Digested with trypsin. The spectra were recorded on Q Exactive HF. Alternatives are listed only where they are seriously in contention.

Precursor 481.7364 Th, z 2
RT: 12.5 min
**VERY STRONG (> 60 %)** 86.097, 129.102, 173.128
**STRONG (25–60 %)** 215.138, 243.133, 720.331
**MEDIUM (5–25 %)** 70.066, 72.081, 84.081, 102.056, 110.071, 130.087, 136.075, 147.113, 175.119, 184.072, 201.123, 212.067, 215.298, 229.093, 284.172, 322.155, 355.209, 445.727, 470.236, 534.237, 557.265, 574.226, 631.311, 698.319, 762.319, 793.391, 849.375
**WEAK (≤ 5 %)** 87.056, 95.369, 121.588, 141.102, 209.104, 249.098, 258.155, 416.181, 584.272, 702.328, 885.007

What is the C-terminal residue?
K, lysine.

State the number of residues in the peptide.
8 residues long.

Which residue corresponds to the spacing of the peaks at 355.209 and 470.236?
Gap 115.027: aspartate (D), residue mass 115.027.

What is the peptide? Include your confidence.
LEYSDAHK, fairly confident

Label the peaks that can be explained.
y_1+ +K: 147.113
y_2+ +H: 284.172
y_3+ +A: 355.209
y_4+ +D: 470.236
y_5+ +S: 557.265
y_6+ +Y: 720.331
y_7+ +E: 849.375
b_2+ +LE: 243.133
y_1-H2O+: 129.102
y_1-NH3+: 130.087
y_6-H2O+: 702.328
y_7-H2O++: 416.181
a_2+: 215.138
internal AH: 209.104
K-NH3 immonium: 84.081
L/I immonium: 86.097
E immonium: 102.056
H immonium: 110.071
Y immonium: 136.075

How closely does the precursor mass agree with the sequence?
The error is +8.0 ppm relative to the theoretical m/z of 481.7325.

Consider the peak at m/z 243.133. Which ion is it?
Assignment for m/z 243.133: b_2+, i.e. the first 2 residues (LE), charge 1+.